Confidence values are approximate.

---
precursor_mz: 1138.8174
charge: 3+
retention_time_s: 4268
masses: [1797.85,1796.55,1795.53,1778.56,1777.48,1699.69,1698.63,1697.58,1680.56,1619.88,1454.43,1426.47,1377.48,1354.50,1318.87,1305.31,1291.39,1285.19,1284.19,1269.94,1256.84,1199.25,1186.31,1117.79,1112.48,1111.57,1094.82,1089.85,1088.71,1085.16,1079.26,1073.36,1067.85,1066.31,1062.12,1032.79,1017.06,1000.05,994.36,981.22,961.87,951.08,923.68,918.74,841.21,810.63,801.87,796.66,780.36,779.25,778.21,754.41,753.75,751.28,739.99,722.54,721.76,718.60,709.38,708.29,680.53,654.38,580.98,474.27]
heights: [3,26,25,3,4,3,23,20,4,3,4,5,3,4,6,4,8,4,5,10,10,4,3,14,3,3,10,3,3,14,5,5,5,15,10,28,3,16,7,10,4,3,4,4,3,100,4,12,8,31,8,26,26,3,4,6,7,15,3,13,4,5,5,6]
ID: (tmt)-MLPHAPGVQM(ox)QAIPEDAVHEDS(ph)GDEDGED (confidence 98%)
Modifications: a TMT 6/10/11-plex tag on the N-terminus, oxidation on M10 and phosphorylation on S22 | Mass error: +1.0 ppm | Taxon: Homo sapiens | Precursor neutral mass: 3413.430 Da | Order not fixed by the main ion series: M1-L2, P3-H4, G7-Q9, A17-V18, H19-E20, S22-E28
Fragment annotation:
y11 1284.19
y13 1454.43
y15 1698.63
y16 1795.53
y23++ 1269.94
b2 474.27
b4 708.29
b5 779.25
b9++ 580.98
b10++ 654.38
b11++ 718.60
b12++ 753.75
b13 1619.88
b13++ 810.63
b15++ 923.68
b18++ 1066.31
b20++ 1199.25
b21++ 1256.84
b28+++ 1094.82
y11-H3PO4 1186.31
y16-H3PO4 1697.58
y16-H2O 1777.48
y25-H3PO4++ 1305.31
b22-H3PO4++ 1291.39
b24-H3PO4++ 1377.48
b28-H3PO4+++ 1062.12
b16++ or y27+++ 981.22
b26-H3PO4+++ or y9-H2O 1000.05
b26+++ or b8 1032.79
b4 M+1 709.38
b5 M+1 780.36
y11 M+1 1285.19
y15 M+1 1699.69
y16-H2O M+1 1778.56
y16 M+1 1796.55

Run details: This one is from Homo sapiens. Sample conditions: strain: HEK293T; material: cells; extract: phosphopeptide enrichment (Fe-NTA); fraction: 4. Proteolytic enzyme: trypsin. The peptide ions were fragmented by CID; the mass spectrometer was Orbitrap Fusion Lumos. The fragment scans are low resolution (about ±0.5 m/z).